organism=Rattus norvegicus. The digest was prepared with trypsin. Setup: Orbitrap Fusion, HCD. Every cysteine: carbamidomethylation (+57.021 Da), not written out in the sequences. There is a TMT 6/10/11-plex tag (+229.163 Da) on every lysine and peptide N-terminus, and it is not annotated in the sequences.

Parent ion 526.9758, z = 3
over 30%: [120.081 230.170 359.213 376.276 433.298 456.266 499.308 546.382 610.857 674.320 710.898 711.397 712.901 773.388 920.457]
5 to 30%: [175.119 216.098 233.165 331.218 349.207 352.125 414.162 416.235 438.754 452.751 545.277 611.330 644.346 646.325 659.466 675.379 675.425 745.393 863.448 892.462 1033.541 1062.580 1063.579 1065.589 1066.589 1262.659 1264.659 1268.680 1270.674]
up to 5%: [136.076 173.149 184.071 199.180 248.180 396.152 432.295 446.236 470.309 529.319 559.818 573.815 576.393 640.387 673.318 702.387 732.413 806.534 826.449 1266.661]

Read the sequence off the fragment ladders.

With m/z 526.9758 and charge 3+, the precursor has a neutral mass of 1577.906 Da.

For the y series, read from the C-terminus and start from water plus a proton (19.018):
y1 376.276: +357.258 = K(+229.16)
y2 433.298: +57.022 = G
y3 546.382: +113.084 = L/I
y4 659.466: +113.084 = L/I
y5 806.534: +147.068 = F
Final y -> MH+: 772.38 = residues left unassigned

b ions read from the N-terminal end; the starting point is a proton (1.007):
b 416.235: +415.228 = perhaps W, or A + D, or E + G, after taking off the terminal +229.16 (order unknown)
b 545.277: +129.042 = E
b 674.320: +129.043 = E
b 773.388: +99.068 = V
b 920.457: +147.069 = F
b 1033.541: +113.084 = L/I
Last b ion to whole peptide (MH+, less water): 527.36 = residues left unassigned

Result: [415.228]EEVFLLGK, incomplete where a mass is shown. Each L may be isoleucine.

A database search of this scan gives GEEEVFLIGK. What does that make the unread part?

415.228 = [+229.1629]-GE (calculated 415.227)
Total: 1577.907 Da calculated, 1577.906 Da from the precursor.

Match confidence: 0.98
Peak identities: 120.081 is Imm-F | 230.170 is intact tag | 376.276 is y1 | 416.235 is b2 | 433.298 is y2 | 545.277 is b3 | 546.382 is y3 | 646.325 is a4 | 659.466 is y4 | 674.320 is b4 | 745.393 is a5 | 773.388 is b5 | 806.534 is y5 | 892.462 is a6 | 920.457 is b6 | 1033.541 is b7